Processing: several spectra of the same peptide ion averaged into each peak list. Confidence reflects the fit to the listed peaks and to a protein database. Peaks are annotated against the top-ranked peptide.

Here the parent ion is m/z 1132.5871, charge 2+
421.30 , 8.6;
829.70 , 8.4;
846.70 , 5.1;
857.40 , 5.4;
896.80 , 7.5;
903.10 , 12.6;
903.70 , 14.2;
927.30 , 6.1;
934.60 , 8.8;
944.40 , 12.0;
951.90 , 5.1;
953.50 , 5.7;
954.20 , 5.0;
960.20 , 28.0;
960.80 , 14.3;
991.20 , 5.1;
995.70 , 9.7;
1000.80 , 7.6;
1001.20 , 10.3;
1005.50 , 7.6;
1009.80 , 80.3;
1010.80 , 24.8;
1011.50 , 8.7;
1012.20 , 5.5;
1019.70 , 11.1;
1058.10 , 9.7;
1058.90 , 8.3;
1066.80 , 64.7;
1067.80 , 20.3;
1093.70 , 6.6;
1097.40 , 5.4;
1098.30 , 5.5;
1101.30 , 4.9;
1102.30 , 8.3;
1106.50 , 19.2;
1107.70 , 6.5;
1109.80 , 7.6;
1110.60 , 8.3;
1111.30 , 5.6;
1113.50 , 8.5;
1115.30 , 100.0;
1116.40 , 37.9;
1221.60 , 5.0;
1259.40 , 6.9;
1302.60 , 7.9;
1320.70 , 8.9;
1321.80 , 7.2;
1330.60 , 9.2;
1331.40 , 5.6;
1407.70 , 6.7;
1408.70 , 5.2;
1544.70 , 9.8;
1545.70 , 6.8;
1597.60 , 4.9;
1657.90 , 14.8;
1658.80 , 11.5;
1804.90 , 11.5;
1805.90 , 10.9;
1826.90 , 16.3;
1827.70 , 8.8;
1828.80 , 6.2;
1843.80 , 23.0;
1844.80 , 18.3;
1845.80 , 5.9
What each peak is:
421.30 b4
857.40 y7
903.10 b17^2
927.30 y8-NH3
934.60 b9
944.40 y8
960.20 b18^2
991.20 y18^2
1005.50 b10
1009.80 b19^2
1019.70 y19^2
1066.80 b20^2
1113.50 y10-NH3
1221.60 b12
1259.40 y11
1302.60 b13-H2O
1320.70 b13
1321.80 b13 iso1
1330.60 y12
1331.40 y12 iso1
1407.70 b14
1408.70 b14 iso1
1544.70 y14
1545.70 y14 iso1
1657.90 b16
1658.80 b16 iso1
1804.90 b17
1805.90 b17 iso1
1826.90 y17-NH3
1843.80 y17
1844.80 y17 iso1
Leading candidate: LIGHPTTTLAESVSHLFNVNN
ID confidence: confident
Elemental formula: C100H158N28O32; Backbone bonds with an ion: 14 of 20; Order taken from the database: P5-T7, T8-L9, E11-S12, H15-L16

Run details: Species: Escherichia coli. The fragments were produced by CID. Fragments were measured at unit resolution, so match them within 0.5 m/z.